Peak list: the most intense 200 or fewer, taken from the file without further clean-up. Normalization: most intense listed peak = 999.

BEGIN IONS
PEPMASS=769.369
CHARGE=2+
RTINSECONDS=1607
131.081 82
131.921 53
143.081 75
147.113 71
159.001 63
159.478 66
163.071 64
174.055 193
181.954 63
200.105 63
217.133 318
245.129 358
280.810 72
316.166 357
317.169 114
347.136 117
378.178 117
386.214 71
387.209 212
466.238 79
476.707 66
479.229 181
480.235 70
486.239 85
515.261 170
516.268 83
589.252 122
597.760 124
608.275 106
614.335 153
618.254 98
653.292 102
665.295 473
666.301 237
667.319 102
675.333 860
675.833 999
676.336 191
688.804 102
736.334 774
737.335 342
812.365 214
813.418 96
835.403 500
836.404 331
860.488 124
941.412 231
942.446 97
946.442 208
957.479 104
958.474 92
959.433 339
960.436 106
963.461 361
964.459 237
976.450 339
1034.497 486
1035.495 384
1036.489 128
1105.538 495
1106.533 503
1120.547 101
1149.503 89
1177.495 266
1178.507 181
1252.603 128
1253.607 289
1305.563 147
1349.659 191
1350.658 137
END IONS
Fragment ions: y1 (147.113); y3 (378.178); y4 (479.229); y5 (608.275); y6 (665.295); y7 (736.334); y8 (835.403); y9 (963.461); y10 (1034.497); y11 (1105.538); y12 (1252.603); y13 (1349.659); y13(2+) (675.333); y9-NH3 (946.442); b5-H2O (486.239); int. AA (143.081); int. AQ (200.105); int. PF-CO (217.133); int. PF (245.129); int. PFA (316.166); int. PFAAQ (515.261); int. PFAAQV (614.335); int. PFA+i (317.169); y4+i (480.235); int. PFAAQ+i (516.268); y6+i (666.301); y13(2+)+i (675.833); y13(2+)+2i (676.336); y7+i (737.335); y8+i (836.404); y9+i (964.459); y10+i (1035.495); y11+i (1106.533); y13+i (1350.658)
Top candidate: STPFAAQVAGETC[Carbamidomethyl]AK
Assignment confidence: very high
Mods: carbamidomethylation on C13 | Elemental formula: C65H104N18O23S | Explained intensity: 68% | Backbone bonds with an ion: 12 of 14 | Organism: Ferrimicrobium acidiphilum | Measured neutral mass: 1536.723 Da

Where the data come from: Sampled organism(s): Ferrimicrobium acidiphilum DSM 19497. The sample: strain: DSM 19497; material: cells. The digestion used trypsin. Acquisition details: instrument Orbitrap Fusion, fragmentation HCD.